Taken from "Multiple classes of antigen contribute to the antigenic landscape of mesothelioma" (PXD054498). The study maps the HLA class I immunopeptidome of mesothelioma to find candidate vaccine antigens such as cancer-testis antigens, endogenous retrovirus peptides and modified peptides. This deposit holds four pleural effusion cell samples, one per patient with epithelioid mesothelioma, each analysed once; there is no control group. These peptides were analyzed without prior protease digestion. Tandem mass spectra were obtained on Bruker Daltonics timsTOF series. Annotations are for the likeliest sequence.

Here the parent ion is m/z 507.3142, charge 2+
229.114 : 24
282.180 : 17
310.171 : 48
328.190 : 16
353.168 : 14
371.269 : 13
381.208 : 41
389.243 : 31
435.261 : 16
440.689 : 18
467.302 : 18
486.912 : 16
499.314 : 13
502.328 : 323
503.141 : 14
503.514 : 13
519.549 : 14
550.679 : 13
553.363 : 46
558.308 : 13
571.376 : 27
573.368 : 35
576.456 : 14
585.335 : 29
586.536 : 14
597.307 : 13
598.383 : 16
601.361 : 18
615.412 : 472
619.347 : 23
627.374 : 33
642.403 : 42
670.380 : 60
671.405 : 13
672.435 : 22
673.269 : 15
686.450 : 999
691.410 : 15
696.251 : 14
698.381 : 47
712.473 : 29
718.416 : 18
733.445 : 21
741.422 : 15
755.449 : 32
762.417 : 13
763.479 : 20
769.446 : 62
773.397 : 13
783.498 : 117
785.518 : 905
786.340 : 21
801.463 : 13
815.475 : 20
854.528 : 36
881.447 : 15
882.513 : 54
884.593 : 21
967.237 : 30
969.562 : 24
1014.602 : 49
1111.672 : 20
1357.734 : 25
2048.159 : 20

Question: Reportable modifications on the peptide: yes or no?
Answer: No, nothing to report.

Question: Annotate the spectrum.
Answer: {"b2": 229.114, "b3-H2O": 310.171, "b3": 328.190, "b4-H2O": 381.208, "y3": 389.243, "y4": 502.328, "y5-NH3": 598.383, "y5": 615.412, "y6": 686.450, "b7-H2O": 763.479, "y7": 785.518, "a8": 854.528, "b8": 882.513, "y8": 884.593}

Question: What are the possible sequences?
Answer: EVVALLRTL (secure, 99%)